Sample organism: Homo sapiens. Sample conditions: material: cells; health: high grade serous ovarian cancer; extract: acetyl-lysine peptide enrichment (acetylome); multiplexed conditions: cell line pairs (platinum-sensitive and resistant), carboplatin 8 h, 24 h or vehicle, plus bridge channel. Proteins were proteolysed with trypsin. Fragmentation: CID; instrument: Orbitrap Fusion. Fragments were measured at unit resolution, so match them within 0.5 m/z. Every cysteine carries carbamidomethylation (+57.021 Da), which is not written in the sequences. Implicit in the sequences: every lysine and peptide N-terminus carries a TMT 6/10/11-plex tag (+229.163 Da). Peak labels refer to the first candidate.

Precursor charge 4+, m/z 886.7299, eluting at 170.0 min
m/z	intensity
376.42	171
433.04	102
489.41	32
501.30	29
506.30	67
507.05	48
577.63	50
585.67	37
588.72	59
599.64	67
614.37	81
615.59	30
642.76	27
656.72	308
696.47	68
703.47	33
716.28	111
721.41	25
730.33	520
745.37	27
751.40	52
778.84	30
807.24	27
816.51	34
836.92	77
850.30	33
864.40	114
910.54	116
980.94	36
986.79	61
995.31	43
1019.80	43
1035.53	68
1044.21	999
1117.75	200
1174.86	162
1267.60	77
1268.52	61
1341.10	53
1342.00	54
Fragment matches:
mz,ion
489.41,y2+ +IK
703.47,y4+ +DV
816.51,y5+ +L
995.31,y15++
501.30,b3+ +EAA
614.37,b4+ +L
751.40,b5+ +H
864.40,b6+ +I
433.04,b6++
506.30,b7++ +F
656.72,b9++ +WN
730.33,b10++ +F
376.42,y1+ or b5++
Plausible peptides:
- EAALHIFWNFPGIFGNQQQHYLDVIK - 99%
Formula: C163[13C]8H249N39[15N]2O41
Mass error: +1.0 ppm
From protein: Importin-5 (IPO5, O00410)
Location: 149-174
Protein's organism: Homo sapiens
Observed mass: 3542.890 Da